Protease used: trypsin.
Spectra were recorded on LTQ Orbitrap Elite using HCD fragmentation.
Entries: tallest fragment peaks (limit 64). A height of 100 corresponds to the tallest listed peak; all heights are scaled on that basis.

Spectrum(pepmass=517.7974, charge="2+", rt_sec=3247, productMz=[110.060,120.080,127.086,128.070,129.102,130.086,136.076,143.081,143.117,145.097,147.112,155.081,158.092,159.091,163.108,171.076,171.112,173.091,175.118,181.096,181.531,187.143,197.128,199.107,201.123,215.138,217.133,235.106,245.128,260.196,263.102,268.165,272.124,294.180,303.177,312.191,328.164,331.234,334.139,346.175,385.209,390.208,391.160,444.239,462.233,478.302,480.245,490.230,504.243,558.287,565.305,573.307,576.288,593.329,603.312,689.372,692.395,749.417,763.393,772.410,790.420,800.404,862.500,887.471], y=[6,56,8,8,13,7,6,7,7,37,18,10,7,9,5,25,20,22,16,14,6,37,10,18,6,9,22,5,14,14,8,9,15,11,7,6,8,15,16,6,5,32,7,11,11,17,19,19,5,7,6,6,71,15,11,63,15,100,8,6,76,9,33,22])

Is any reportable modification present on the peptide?
No modification to report.

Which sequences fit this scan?
ATIGVDFALK
Estimated probability: 0.99

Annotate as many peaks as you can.
147.112: y_1+; 260.196: y_2+; 331.234: y_3+; 478.302: y_4+; 593.329: y_5+; 692.395: y_6+; 749.417: y_7+; 862.500: y_8+; 173.091: b_2+; 129.102: y_1-H2O+; 130.086: y_1-NH3+; 155.081: b_2-H2O+; 268.165: b_3-H2O+; 145.097: a_2+; 272.124: GVD internal; 334.139: DFA internal; 385.209: IGVD internal; 120.080: imm. F

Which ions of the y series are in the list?
y1, y2, y3, y4, y5, y6, y7 and y8.